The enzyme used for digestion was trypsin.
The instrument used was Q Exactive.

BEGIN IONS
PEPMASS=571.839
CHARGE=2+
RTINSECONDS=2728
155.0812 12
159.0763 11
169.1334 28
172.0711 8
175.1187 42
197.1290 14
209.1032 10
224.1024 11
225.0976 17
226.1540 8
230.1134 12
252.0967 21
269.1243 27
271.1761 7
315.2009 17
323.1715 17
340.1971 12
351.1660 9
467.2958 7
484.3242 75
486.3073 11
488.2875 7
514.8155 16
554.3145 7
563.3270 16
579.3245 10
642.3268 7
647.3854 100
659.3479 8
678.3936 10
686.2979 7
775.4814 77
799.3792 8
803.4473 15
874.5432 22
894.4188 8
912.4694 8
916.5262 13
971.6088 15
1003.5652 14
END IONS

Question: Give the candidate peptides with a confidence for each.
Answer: NGPVKYPVIR, 0.99

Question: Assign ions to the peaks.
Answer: 155.0812 -> int. GP, 169.1334 -> int. PV-CO, 172.0711 -> b(2), 175.1187 -> y(1), 197.1290 -> int. PV, 252.0967 -> b(3)-NH3, 269.1243 -> b(3), 271.1761 -> y(2)-NH3, 351.1660 -> b(4)-NH3, 467.2958 -> y(4)-NH3, 484.3242 -> y(4), 486.3073 -> y(8)++, 488.2875 -> int. PVKY, 514.8155 -> y(9)++, 563.3270 -> p-NH3++, 642.3268 -> b(6)-NH3, 647.3854 -> y(5), 659.3479 -> b(6), 775.4814 -> y(6), 874.5432 -> y(7), 971.6088 -> y(8)

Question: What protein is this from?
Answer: Plastocyanin-like domain-containing protein (NITMOv2_3660, A0A0K2GHG0, Nitrospira moscoviensis), residues 468 to 477 (shared; other genes: 5).

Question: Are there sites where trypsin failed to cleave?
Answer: Missed cleavage count: 1; located after K5.

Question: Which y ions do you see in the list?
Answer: y1, y4, y5, y6, y7, y8 and y9.